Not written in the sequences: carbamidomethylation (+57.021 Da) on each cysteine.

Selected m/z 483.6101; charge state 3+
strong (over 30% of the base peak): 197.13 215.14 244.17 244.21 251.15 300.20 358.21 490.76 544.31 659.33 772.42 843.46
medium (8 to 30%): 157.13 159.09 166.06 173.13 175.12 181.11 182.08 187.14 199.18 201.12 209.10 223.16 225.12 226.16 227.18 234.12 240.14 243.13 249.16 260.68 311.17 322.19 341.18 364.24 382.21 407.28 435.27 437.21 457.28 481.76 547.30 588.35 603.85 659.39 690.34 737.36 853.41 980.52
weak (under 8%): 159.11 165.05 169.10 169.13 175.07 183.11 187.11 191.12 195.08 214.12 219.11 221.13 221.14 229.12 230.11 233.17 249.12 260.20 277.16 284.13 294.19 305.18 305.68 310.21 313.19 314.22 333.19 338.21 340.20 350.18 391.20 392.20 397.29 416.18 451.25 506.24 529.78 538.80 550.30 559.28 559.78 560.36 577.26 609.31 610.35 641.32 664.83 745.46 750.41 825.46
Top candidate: ELILHAIDSVNPK - near certain, 99%
Molecular formula: C65H109N17O20
Calculated monoisotopic mass: 1447.8035 Da
Precursor error: +3.4 ppm
Matched intensity: 59%
Backbone bonds with an ion: 10 of 12
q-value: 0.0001
Organism: Entamoeba histolytica
Measured neutral mass: 1447.808 Da
Residues whose order the peaks leave open: E1-L2, P12-K13
Assignments:
int(SV-CO): 159.11
int(SV-H2O): 169.10
int(HA-CO): 181.11
int(SV): 187.11
int(LI-CO): 199.18
int(ID-CO): 201.12
int(HA): 209.10
int(VN): 214.12
a2+: 215.14
int(LH-CO): 223.16
b2-H2O+: 225.12
y2-H2O+: 226.16
int(LI): 227.18
int(ID): 229.12
b2+: 243.13
y2+: 244.17
int(LH): 251.15
int(VNP): 311.17
int(LHA): 322.19
b3-H2O+: 338.21
y3-H2O+: 340.20
y3-NH3+: 341.18
y3+: 358.21
int(ILH): 364.24
int(DSVN): 416.18
int(ILHA): 435.27
int(HAID): 437.21
y4+: 457.28
y9-H2O++: 481.76
y9++: 490.76
y5+: 544.31
y10++: 547.30
b5-H2O+: 588.35
y11++: 603.85
y6-H2O+: 641.32
y6+: 659.33
b6-H2O+: 659.39
y7+: 772.42
y8+: 843.46
y9+: 980.52

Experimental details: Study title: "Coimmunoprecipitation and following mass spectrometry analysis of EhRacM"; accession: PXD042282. Derived from Entamoeba histolytica HM-1:IMSS. The digesting enzyme was trypsin. These spectra were measured on Orbitrap Fusion Lumos.